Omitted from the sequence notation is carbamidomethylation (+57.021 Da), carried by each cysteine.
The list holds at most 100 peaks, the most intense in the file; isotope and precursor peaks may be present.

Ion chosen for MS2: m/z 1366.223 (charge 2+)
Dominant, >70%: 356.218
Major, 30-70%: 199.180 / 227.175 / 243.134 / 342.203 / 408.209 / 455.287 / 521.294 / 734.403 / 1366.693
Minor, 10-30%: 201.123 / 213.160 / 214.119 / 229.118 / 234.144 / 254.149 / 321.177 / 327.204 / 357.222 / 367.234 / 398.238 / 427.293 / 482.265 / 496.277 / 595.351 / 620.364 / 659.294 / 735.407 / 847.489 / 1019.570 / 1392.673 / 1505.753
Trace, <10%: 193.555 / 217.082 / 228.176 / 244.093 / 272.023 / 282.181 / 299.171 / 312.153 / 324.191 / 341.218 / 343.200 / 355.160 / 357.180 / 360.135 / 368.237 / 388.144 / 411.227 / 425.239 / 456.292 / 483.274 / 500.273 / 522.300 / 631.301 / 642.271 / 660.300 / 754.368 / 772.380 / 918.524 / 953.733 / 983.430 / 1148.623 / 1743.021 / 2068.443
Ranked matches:
1. IIEVLSASEGNILEDETAINVISSSK - 99%
Modifications: none
Theoretical neutral mass: 2730.4175 Da
Intensity explained: 71%
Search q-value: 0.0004
Protein: Dynein axonemal heavy chain 7 (CHLRE_05g244250v5, A0A2K3DSC5)
Location: 3428-3453
Neutral mass: 2730.431 Da
Ion assignments: a2 (199.180); internal LS (201.123); internal VL (213.160); internal NV (214.119); internal SE (217.082); b2 (227.175); internal EV (229.118); y2 (234.144); internal IE (243.134); internal AIN (299.171); y3 (321.177); internal IEV-H2O (324.191); internal INV (327.204); internal NIL (341.218); internal IEV (342.203); b3 (356.218); b3 isotope (357.222); internal SEGN (388.144); internal GNIL (398.238); y4 (408.209); a4 (427.293); b4 (455.287); b4 isotope (456.292); y5 (521.294); y5 isotope (522.300); y6 (620.364); y7 (734.403); y7 isotope (735.407); y8 (847.489); y9 (918.524); y10 (1019.570); y11 (1148.623); y13 (1392.673); y14 (1505.753)

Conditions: The sample was prepared from Chlamydomonas reinhardtii. The study characterises the ciliary glycocalyx of Chlamydomonas reinhardtii, whose main component is the mucin-like glycoprotein FMG1B, using cryo-EM, cryo-ET and proteomics, and compares wild type with fmg1b and fmg1a-fmg1b mutants. The runs deposited here are in-source CID LC-MS/MS analyses of isolated cilia from the wild-type strain, used to identify N-glycosites of FMG1B. Sample conditions: strain: M32; genotype: wild type; material: isolated cilia. For digestion, trypsin was used. Instrument: Q Exactive HF; fragmentation: HCD.